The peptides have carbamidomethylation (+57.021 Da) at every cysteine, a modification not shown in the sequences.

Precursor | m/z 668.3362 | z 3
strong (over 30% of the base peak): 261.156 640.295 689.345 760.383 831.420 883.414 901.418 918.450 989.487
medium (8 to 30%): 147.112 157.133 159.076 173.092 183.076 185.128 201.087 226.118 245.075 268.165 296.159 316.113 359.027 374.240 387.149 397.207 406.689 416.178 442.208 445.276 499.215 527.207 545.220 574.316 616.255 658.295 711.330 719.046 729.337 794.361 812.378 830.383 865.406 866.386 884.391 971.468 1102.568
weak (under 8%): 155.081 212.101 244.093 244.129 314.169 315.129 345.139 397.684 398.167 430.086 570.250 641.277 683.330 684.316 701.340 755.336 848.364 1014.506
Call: EAITNEATAIASAADEALNK (99%)
Molecular formula: C83H139N23O34
Error: +0.6 ppm
Backbone bonds with an ion: 16 of 19
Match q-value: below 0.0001
Taxon: Sordaria macrospora
Measured neutral mass: 2001.987 Da
Order not shown by the fragments: E1-A2, T4-E6
Peak identities: 147.112: y1; 157.133: internal AI-CO; 159.076: internal AS; 173.092: a2; 183.076: b2-H2O; 185.128: internal AI; 201.087: b2; 244.093: internal NE; 244.129: y2-NH3; 245.075: internal DE; 261.156: y2; 296.159: b3-H2O; 314.169: b3; 315.129: internal NEA; 316.113: internal ADE; 345.139: internal TNE; 374.240: y3; 387.149: internal AADE; 397.207: b4-H2O; 416.178: internal TNEA; 445.276: y4; 574.316: y5; 640.295: b6-H2O; 641.277: b6-NH3; 658.295: b6; 689.345: y6; 701.340: a7; 711.330: b7-H2O; 729.337: b7; 760.383: y7; 812.378: b8-H2O; 830.383: b8; 831.420: y8; 883.414: b9-H2O; 884.391: b9-NH3; 901.418: b9; 918.450: y9; 971.468: y10-H2O; 989.487: y10; 1014.506: b10; 1102.568: y11

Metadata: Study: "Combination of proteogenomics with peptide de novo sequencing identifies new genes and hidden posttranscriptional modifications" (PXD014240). The sample analysed here came from Sordaria macrospora. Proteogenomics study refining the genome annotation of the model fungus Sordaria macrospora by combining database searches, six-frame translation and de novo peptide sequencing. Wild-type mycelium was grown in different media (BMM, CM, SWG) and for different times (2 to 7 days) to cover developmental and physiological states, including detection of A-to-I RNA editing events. Sample conditions: strain: R19027 (wild type); genotype: wild type; genome: PRJNA391581; material: mycelium; time: 7 days; medium: BMM liquid medium; method: trypsin digestion, pH 8. Protein cleavage by trypsin.